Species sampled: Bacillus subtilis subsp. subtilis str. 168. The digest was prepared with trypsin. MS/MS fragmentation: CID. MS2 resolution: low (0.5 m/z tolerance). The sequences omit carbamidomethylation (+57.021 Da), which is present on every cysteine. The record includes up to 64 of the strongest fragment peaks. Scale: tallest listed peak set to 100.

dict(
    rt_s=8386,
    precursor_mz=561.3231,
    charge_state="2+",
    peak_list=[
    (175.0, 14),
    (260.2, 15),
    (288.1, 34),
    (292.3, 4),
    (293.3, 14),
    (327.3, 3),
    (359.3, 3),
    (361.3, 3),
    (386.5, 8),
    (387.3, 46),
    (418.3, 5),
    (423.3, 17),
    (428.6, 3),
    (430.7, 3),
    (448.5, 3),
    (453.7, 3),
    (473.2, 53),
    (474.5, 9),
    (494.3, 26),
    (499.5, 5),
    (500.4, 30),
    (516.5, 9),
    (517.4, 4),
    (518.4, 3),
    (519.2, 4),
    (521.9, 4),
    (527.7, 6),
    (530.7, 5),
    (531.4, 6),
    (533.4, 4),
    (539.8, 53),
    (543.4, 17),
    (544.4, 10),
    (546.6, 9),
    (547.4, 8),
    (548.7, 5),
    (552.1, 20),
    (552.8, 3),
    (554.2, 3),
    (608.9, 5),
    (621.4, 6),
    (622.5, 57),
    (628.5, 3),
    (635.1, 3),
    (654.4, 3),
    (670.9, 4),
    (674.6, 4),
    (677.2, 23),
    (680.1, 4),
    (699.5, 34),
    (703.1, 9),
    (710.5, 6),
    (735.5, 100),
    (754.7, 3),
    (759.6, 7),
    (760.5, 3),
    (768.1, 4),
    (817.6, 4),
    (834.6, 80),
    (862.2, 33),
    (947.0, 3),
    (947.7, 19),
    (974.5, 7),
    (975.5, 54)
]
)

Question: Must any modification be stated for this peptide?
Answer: Yes, report carbamylation on the N-terminus.

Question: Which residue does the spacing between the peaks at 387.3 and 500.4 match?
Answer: Subtraction gives 113.1, which matches the residue mass of leucine or isoleucine (L/I) (113.1).

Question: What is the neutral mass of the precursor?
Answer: The neutral mass is 1120.632 Da, from (m/z − 1.00728) × 2.

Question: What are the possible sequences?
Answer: {"[+43.0058]-MIVLQAYIK": 0.90}

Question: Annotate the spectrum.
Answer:
  423.3 y3
  494.3 y4
  622.5 y5
  735.5 y6
  834.6 y7
  947.7 y8
  175.0 b1
  288.1 b2
  387.3 b3
  500.4 b4
  628.5 b5
  699.5 b6
  975.5 b8
  817.6 y7-NH3
  359.3 a3
  260.2 y2 or a2

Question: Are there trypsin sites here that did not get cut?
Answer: No missed sites.

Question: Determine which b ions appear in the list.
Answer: b1, b2, b3, b4, b5, b6 and b8.